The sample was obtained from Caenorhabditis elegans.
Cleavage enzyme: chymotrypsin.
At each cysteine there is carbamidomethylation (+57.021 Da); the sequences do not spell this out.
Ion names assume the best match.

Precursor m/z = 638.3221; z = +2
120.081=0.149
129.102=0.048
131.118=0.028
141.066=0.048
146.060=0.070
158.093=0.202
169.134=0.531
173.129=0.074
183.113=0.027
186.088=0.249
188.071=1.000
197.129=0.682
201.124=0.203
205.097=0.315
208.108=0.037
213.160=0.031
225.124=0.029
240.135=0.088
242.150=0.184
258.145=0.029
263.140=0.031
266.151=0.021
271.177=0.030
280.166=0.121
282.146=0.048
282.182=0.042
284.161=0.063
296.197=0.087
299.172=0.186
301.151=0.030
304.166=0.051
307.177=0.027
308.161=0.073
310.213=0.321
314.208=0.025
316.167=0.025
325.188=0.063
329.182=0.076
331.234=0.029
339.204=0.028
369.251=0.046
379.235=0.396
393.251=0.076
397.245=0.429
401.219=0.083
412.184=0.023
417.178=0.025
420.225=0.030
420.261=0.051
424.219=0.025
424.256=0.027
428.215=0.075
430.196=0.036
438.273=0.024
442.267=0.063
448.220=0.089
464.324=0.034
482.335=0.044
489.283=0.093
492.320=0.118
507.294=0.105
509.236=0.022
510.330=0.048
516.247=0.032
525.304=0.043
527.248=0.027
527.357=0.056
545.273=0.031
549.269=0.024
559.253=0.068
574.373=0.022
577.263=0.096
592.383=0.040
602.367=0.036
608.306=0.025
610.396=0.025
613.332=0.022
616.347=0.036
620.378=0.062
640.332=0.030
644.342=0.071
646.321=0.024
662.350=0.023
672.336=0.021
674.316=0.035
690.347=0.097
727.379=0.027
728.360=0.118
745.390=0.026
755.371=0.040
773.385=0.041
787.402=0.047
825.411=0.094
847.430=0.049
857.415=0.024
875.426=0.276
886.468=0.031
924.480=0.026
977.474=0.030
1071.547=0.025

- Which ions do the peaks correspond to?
  y1 205.097, y2 304.166, y3 401.219, y8 977.474, b2 186.088, b3 299.172, b4 428.215, b6 613.332, b7 728.360, b8 875.426, b10 1071.547, b3-NH3 282.146, b8-H2O 857.415, a2 158.093, a3 271.177, a8 847.430, KGD internal 301.151, GDFP internal 417.178, EKGD internal 430.196, AIEK internal 442.267, KGDF internal 448.220, immonium F 120.081

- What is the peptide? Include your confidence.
  #1 NAIEKGDFPVW - 0.99

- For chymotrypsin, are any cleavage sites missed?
  No site was missed.